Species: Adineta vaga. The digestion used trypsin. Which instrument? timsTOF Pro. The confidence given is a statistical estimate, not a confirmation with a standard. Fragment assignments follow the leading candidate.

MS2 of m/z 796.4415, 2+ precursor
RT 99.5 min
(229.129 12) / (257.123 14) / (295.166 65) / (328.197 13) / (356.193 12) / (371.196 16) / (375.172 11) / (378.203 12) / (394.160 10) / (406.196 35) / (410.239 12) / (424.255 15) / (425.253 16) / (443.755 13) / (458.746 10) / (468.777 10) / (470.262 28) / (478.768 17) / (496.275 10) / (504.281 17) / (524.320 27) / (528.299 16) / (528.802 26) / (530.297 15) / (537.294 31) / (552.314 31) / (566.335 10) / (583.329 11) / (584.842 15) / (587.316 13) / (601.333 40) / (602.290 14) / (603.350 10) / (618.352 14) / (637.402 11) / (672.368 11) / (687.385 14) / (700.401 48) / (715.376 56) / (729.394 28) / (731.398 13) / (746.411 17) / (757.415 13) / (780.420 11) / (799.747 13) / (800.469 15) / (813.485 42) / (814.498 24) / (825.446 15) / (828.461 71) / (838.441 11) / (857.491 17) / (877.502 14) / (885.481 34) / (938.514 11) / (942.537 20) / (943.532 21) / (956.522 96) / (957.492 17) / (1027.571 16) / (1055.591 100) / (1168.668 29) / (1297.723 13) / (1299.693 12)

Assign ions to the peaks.
257.123 int(GAGA) | 295.166 y2 | 328.197 a5 | 356.193 b5 | 406.196 y3-H2O | 524.320 a7 | 530.297 int(PVYLG) | 537.294 y4 | 552.314 b7 | 601.333 int(PVYLGA) | 618.352 y5-H2O | 687.385 a8 | 715.376 b8 | 746.411 y7-H2O | 800.469 a9 | 828.461 b9 | 857.491 a10 | 877.502 y8 | 885.481 b10 | 938.514 b11-H2O | 956.522 b11 | 1055.591 b12 | 1168.668 b13 | 1297.723 b14

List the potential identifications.
  VGAGAPVYLGAVLEYL [high, 99%]

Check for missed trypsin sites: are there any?
No missed sites.